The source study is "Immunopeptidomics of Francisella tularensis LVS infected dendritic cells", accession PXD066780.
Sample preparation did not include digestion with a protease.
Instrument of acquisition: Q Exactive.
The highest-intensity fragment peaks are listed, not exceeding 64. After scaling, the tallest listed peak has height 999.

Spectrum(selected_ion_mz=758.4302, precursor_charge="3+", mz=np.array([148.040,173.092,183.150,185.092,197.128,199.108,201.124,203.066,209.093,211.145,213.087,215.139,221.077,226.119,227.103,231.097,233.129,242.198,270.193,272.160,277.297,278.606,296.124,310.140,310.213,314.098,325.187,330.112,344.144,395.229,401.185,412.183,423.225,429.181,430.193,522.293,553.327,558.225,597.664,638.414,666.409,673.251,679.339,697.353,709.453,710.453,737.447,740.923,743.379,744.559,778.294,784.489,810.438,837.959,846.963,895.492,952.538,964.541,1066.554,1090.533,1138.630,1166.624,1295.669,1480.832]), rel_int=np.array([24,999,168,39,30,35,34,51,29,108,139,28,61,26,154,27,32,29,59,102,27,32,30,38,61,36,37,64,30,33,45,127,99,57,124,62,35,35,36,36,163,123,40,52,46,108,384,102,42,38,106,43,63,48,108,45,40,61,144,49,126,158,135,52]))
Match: EGKDPAVIKSLTIQPDPIVVPG
Match probability: 90%
Formula: C103H173N25O32 | Error: +0.4 ppm | Share of listed intensity explained: 39%
Peaks accounted for: 173.092 is y2+, 272.160 is y3+, 430.193 is b4+, 697.353 is b7+, 810.438 is b8+, 1480.832 is b14+, 740.923 is b14++, 846.963 is b16++, 895.492 is b17++, 412.183 is b4-H2O+, 679.339 is b7-H2O+, 837.959 is b16-H2O++, 310.140 is internal PDP, 310.213 is internal PIV, 423.225 is internal PDPI, 522.293 is internal PDPIV